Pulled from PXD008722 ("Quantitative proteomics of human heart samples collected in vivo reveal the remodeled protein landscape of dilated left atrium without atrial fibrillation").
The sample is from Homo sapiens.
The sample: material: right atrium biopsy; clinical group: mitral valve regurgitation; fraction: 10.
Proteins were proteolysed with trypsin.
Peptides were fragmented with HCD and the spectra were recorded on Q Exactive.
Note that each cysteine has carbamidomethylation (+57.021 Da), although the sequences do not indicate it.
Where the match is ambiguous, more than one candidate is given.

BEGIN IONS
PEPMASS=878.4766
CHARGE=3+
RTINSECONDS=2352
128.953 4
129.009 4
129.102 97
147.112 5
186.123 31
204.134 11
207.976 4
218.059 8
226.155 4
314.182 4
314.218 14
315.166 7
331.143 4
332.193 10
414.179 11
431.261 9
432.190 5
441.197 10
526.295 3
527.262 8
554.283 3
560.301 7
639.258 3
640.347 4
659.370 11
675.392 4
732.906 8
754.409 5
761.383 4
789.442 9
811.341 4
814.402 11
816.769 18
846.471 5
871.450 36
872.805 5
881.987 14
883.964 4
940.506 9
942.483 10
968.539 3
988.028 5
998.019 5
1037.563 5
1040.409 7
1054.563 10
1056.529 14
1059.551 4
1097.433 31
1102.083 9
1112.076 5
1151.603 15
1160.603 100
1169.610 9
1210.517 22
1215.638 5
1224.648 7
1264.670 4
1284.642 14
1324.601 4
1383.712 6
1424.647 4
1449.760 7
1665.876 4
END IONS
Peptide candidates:
1. GKKPDIDITGPKVDINAPDVEVQGK - 99%
Mods: none
Theoretical neutral mass: 2632.4072 Da
Mass error: +0.3 ppm
Matched intensity: 77%
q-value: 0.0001
Protein's organism: Homo sapiens
Precursor neutral mass: 2632.408 Da
Labelled peaks: 1160.603: y22^2, 129.102: y1-H2O, 871.450: y8, 186.123: b2, 816.769: y23^3, 1056.529: y10, 314.218: b3, 881.987: b17^2, 1284.642: y12, 659.370: y6, 204.134: y2, 332.193: y3, 942.483: y9, 441.197: internal PDID, 1054.563: y20^2, 940.506: y18^2, 1102.083: b21^2, 789.442: b15^2, 1169.610: y11, 431.261: y4, 732.906: b14^2, 315.166: y3-NH3, 560.301: y5, 1224.648: y23^2, 1383.712: y13, 988.028: b19^2, 1037.563: b20^2, 846.471: b16^2, 872.805: precursor-NH3^3, 1112.076: y21^2, 1215.638: b23^2, 998.019: y19^2, 147.112: y1, 754.409: b7, 883.964: y17^2, 1665.876: y16, 675.392: b13^2, 226.155: internal KP, 314.182: y3-H2O, 554.283: internal PDIDI, 526.295: b5, 968.539: b9